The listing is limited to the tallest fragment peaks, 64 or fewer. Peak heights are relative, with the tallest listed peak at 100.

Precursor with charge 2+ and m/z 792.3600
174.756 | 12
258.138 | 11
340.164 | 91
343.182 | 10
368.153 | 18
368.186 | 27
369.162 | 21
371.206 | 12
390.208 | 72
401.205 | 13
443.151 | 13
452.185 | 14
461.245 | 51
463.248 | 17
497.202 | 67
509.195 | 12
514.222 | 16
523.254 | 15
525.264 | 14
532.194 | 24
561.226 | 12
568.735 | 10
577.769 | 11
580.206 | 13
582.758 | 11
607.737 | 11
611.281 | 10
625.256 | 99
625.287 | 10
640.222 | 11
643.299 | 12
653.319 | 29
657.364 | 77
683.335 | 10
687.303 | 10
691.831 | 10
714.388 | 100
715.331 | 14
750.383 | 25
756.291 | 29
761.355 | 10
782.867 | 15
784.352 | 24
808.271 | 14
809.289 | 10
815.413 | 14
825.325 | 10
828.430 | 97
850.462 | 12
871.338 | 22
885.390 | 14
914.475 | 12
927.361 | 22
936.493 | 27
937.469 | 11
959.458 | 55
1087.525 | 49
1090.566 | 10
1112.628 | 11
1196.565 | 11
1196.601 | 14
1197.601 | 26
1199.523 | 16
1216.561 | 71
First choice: [Carbamidomethyl]-FYEQMNGPVAGASR - moderate
Measured neutral mass: 1582.705 Da
Labelled peaks: 340.164 = a2; 368.153 = b2; 390.208 = y4; 461.245 = y5; 497.202 = b3; 625.256 = b4; 657.364 = y7; 714.388 = y8; 756.291 = b5; 828.430 = y9; 927.361 = b7; 959.458 = y10; 1087.525 = y11; 1199.523 = y12-17; 1216.561 = y12

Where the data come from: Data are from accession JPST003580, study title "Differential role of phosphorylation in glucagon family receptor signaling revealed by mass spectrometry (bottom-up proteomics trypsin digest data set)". Sample species: Homo sapiens. Conditions of this sample: strain: FreeStyle 293-F; material: cells; treatment: vehicle (DMSO); time: 10 min. The digestion used trypsin.